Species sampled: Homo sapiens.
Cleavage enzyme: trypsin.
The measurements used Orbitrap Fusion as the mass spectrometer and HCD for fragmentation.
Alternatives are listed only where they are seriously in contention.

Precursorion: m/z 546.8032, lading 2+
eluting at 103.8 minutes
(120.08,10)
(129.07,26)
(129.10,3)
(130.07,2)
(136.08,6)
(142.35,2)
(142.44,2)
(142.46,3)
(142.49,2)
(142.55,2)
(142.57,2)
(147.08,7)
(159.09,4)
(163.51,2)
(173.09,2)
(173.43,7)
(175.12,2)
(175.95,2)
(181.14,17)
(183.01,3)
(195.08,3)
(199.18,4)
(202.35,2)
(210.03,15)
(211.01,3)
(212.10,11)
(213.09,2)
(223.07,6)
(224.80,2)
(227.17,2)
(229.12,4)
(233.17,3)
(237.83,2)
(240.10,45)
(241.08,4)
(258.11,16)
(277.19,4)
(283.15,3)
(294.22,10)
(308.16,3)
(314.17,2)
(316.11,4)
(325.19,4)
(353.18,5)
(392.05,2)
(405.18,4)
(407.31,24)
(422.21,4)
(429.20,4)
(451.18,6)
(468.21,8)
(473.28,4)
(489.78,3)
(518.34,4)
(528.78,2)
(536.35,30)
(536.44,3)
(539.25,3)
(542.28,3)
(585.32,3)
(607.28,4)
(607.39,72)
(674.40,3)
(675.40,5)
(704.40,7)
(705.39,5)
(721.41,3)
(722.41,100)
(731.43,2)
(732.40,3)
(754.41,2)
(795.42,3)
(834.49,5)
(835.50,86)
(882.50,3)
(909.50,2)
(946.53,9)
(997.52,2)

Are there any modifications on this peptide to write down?
Yes (a heavy SILAC label on R9).

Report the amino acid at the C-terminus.
Arginine, symbol R.

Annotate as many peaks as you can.
ion	m/z
y1	181.14
y2	294.22
y3	407.31
y4	536.35
y5	607.39
y6	722.41
y7	835.50
b2	258.11
y2-NH3	277.19
y4-H2O	518.34
y6-H2O	704.40
y6-NH3	705.39
y8-NH3	946.53
y8-H2O^2	473.28
b2-H2O	240.10
b2-NH3	241.08
b3-H2O	353.18
b4-H2O	468.21
internal LL-CO	199.18
internal LL	227.17
internal LD	229.12
internal AEL	314.17
internal DAE	316.11
internal LDAE	429.20

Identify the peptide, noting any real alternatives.
EQLDAELLR[Label:13C(6)]
Probability correct: 0.99
Could also be: none close

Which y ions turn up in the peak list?
y1, y2, y3, y4, y5, y6 and y7.

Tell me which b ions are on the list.
b2.

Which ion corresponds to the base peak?
At m/z 722.41 the ion is y6, which denotes the last 6 residues (DAELLR), charge 1+.